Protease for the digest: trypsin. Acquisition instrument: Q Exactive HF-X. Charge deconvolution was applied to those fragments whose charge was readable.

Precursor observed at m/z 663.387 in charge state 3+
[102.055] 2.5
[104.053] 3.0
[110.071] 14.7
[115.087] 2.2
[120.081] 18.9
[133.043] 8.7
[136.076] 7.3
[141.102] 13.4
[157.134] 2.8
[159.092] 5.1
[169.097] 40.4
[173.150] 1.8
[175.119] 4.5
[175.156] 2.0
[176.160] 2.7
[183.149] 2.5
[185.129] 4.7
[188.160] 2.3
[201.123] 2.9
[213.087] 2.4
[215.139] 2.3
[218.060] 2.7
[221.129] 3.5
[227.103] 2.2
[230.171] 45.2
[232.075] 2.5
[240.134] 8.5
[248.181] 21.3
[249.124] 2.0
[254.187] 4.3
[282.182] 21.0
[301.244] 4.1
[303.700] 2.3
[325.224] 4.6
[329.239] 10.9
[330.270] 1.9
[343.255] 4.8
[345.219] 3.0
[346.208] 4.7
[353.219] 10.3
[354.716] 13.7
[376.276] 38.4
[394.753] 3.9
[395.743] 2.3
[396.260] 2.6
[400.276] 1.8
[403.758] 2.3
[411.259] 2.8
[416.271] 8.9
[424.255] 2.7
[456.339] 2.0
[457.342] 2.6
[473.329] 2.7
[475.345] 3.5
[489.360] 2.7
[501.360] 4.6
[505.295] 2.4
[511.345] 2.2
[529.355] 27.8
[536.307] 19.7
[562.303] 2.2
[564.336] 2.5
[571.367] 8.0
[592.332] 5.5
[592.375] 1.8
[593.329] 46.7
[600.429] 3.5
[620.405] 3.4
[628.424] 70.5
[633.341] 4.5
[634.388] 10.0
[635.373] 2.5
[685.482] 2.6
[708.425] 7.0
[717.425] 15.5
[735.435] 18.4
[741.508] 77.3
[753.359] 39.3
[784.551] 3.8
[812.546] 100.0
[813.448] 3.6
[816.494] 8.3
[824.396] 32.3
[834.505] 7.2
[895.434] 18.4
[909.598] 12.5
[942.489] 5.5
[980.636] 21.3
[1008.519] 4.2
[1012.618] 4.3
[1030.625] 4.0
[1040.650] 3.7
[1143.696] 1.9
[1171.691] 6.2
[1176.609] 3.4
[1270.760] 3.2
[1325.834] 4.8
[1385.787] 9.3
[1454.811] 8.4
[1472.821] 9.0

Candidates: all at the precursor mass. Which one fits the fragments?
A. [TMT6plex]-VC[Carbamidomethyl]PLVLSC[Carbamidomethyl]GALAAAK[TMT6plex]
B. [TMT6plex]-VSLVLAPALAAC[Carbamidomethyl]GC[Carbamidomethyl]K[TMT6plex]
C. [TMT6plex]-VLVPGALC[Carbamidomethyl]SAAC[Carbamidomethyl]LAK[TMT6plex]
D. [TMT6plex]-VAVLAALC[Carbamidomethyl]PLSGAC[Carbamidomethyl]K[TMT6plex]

Pick B, [TMT6plex]-VSLVLAPALAAC[Carbamidomethyl]GC[Carbamidomethyl]K[TMT6plex]. How many b and y ions match? 2 for A, 16 for B, 2 for C and 4 for D.

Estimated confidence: secure
Annotation: 376.276 y1+; 536.307 y2+; 593.329 y3+; 753.359 y4+; 824.396 y5+; 895.434 y6+; 1008.519 y7+; 1176.609 y9+; 329.239 b1+; 416.271 b2+; 529.355 b3+; 628.424 b4+; 741.508 b5+; 812.546 b6+; 909.598 b7+; 980.636 b8+; 511.345 b3-H2O+; 301.244 a1+; 501.360 a3+; 600.429 a4+; 784.551 a6+; 141.102 internal-AP-CO; 157.134 internal-LA-CO; 169.097 internal-AP; 185.129 internal-LA; 201.123 internal-SL; 218.060 internal-C[Carbamidomethyl]G; 232.075 internal-AC[Carbamidomethyl]; 240.134 internal-APA; 282.182 internal-LAP; 353.219 internal-LAPA; 424.255 internal-PALAA; 133.043 imm. C(cam); 230.171 cleaved tag